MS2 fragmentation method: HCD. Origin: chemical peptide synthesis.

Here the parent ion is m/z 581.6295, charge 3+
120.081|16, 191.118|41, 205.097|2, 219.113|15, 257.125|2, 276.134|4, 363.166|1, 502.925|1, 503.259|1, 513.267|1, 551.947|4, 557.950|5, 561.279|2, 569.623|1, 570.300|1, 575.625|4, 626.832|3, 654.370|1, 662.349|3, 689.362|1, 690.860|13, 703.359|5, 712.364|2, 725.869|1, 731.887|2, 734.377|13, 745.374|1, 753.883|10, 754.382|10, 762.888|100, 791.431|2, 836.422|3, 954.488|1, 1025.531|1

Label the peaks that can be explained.
y2 +HT at 257.13 | y5 +QRI at 654.37 | y6 +H at 791.43 | y7 +Y at 954.49 | y8 +A at 1025.53 | y8^2 at 513.27 | y10^2 +NL at 626.83 | y11^2 +A at 662.35 | y12^2 +G at 690.86 | y13^2 +S at 734.38 | y14^2 +G at 762.89 | y15^2 +F at 836.42 | y15^3 at 557.95 | b2 +AF at 219.11 | b3 +G at 276.13 | b4 +S at 363.17 | y13-NH3^2 at 725.87 | y14-H2O^2 at 753.88 | a2 at 191.12 | prec-H2O^3 at 575.63 | int(FG) at 205.10 | imm(F) at 120.08 | y14-H2O^2 iso1 at 754.38

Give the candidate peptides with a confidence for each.
AFGSGANLAYHQRIHT
Conf.: 99%